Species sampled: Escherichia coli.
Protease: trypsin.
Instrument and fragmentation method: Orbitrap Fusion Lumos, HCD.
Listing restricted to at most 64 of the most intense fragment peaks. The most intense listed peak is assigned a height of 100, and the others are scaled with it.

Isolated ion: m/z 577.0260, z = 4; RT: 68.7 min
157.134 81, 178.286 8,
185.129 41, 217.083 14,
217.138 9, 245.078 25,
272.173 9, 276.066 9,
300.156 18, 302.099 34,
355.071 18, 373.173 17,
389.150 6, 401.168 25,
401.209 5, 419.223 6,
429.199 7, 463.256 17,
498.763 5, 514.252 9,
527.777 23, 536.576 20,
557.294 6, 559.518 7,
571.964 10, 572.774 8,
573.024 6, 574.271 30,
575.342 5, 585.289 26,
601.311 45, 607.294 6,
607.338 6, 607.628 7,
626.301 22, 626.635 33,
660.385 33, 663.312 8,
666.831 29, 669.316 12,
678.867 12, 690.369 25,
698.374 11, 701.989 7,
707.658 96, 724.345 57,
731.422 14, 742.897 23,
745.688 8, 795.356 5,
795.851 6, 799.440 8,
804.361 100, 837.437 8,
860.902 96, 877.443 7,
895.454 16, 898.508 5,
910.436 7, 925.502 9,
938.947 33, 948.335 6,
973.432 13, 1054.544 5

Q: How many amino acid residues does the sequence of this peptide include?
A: Its length is 20 residues.

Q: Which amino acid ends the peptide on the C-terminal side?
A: Arginine, written R.

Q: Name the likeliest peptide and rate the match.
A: ALDEGVIC(cam)DMFEGHAPYKPR
How sure: confident, 99%

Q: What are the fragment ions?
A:
y2: 272.173
y5: 660.385
y6: 731.422
y8: 925.502
y8^2: 463.256
y9: 1054.544
y9^2: 527.777
y10^2: 601.311
y10^3: 401.209
y11^2: 666.831
y12^2: 724.345
y13^2: 804.361
y13^3: 536.576
y14^2: 860.902
y14^3: 574.271
y15^2: 910.436
y15^3: 607.294
y16^2: 938.947
y16^3: 626.301
y17^3: 669.316
y18^3: 707.658
b2: 185.129
b3: 300.156
b4: 429.199
b6: 585.289
b7: 698.374
b9: 973.432
y13-H2O^2: 795.356
y13-NH3^2: 795.851
a2: 157.134
a6: 557.294
parent-NH3^4: 572.774
int DE-CO: 217.083
int DE: 245.078
int C(cam)D: 276.066
int DEG: 302.099
int IC(cam)D: 389.150
int DEGV: 401.168
parent-NH3^4 13C: 573.024
y15^3 13C: 607.628
y16^3 13C: 626.635

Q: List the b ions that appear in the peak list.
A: b2, b3, b4, b6, b7 and b9.

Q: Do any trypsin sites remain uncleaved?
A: It has none.

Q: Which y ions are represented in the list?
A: y2, y5, y6, y8, y9, y10, y11, y12, y13, y14, y15, y16, y17 and y18.